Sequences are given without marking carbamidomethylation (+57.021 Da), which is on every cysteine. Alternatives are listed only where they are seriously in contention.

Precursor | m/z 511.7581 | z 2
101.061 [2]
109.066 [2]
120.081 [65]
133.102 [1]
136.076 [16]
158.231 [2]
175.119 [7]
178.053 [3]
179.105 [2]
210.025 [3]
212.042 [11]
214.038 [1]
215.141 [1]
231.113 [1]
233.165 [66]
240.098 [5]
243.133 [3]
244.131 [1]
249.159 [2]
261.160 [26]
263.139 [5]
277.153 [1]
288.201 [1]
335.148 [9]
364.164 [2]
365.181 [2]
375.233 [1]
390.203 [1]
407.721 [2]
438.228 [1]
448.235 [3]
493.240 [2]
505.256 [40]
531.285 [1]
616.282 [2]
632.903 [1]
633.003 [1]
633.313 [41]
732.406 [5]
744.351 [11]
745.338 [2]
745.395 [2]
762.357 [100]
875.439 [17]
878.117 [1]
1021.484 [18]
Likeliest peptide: FLEQGICR 0.99
Mods: only the fixed ones | Chemical formula: C44H71N13O13S | Calculated mass: 1021.5015 Da | Intensity explained: 80% | Bonds covered: 7 of 7 | From protein: Probable helicase with zinc finger domain (HELZ, P42694) | Residues: 187-194 | Residues the ladder does not order: none
Peak assignments: 175.119 y1 +R; 335.148 y2 +C; 448.235 y3 +I; 505.256 y4 +G; 633.313 y5 +Q; 762.357 y6 +E; 875.439 y7 +L; 438.228 y7^2; 261.160 b2 +FL; 390.203 b3 +E; 616.282 y5-17; 744.351 y6-18; 745.338 y6-17; 233.165 a2; 215.141 int. LE-28; 243.133 int. LE; 120.081 Imm-F

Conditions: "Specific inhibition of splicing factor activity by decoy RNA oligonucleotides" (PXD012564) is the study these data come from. This one is from Homo sapiens. Recorded for this sample: strain: HEK293; material: nuclear extract; extract: biotinylated RNA oligonucleotide pull-down. Protease for the digest: trypsin. For these measurements the instrument was Q Exactive. Note that fragments of known charge are reported as if singly charged.